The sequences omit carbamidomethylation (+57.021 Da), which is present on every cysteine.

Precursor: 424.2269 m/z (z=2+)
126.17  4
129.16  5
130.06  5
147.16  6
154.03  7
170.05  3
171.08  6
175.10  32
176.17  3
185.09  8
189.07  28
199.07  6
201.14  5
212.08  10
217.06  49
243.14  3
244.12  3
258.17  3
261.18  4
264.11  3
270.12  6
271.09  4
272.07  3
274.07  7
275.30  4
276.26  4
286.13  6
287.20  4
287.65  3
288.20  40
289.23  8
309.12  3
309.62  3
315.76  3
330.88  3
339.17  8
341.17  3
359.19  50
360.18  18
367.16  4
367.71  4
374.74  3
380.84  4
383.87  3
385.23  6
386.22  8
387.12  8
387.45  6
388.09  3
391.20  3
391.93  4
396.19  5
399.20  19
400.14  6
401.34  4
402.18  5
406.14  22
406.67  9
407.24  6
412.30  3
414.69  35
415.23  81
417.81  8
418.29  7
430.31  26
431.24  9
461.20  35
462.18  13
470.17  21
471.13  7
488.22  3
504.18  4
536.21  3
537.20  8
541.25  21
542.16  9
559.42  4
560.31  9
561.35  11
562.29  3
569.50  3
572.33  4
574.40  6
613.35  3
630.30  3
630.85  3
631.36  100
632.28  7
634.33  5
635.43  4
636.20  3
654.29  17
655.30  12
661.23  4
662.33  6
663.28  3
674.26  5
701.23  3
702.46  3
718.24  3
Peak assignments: 147.16 (y1 +K), 261.18 (y2 +N), 461.20 (y4 +TV), 574.40 (y5 +L), 631.36 (y6 +G), 217.06 (b2 +SE), 274.07 (b3 +G), 488.22 (b5 +LT), 701.23 (b7 +VN), 199.07 (b2-H2O), 470.17 (b5-H2O), 189.07 (a2), 415.23 (precursor-H2O(2+)), 462.18 (y4 13C), 471.13 (b5-H2O 13C), 632.28 (y6 13C)
Candidate peptides:
1. SEGLTVNK, probability 99%
PTMs: none
Chemical formula: C35H62N10O14
Precursor mass error: -6.4 ppm
Bond coverage: 6 of 7
Protein: 50S ribosomal protein L10 (AB1Y20_014309, A0AB34IFW6)
Residues: 63-70
Organism: Prymnesium parvum
Observed mass: 846.439 Da
Stretches of unproven order: S1-E2

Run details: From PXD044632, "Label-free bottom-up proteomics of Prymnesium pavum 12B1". Material from Prymnesium parvum was analysed. Digestion of the proteins employed trypsin. The measurements used Orbitrap Fusion as the mass spectrometer and CID for fragmentation. Expect fragment mass errors of up to 0.5 m/z.